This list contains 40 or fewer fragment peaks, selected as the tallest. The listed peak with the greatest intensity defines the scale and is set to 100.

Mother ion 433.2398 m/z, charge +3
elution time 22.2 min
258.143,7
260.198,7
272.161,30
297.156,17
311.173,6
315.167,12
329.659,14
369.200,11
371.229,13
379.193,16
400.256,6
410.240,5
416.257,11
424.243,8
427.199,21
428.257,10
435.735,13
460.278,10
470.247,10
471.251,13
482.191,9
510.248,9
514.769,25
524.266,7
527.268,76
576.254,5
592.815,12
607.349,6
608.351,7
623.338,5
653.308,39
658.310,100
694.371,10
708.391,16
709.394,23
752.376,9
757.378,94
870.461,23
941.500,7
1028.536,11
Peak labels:
658.31	y_6+
757.38	y_7+
527.27	y_5+
272.16	internal-SAI
514.77	y_10++
870.46	y_8+
379.19	y_7++
329.66	y_6++
471.25	y_9++
371.23	internal-VSAI
435.74	y_8++
592.82	y_12++
315.17	internal-GVSA
1028.54	y_10+
369.20	y_3+
470.25	y_4+
258.14	internal-VSA
941.50	y_9+
410.24	b_5-H2O+
Candidate: LGVSAIVMGTHGR
Assignment confidence: 99%
Mods: none
Chemical formula: C55H96N18O16S
Precursor mass error: +0.3 ppm
Intensity explained: 67%
Bond coverage: 9 of 12
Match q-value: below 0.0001
Species: Myxococcus xanthus
Measured neutral mass: 1296.698 Da

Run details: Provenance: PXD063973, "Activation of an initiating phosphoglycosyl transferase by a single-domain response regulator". Taxonomy: Myxococcus xanthus DK 1622. Experimental condition: strain: DK1622 background; material: cells. Protease: trypsin. Spectra were acquired by HCD fragmentation; the instrument was Orbitrap Exploris 480.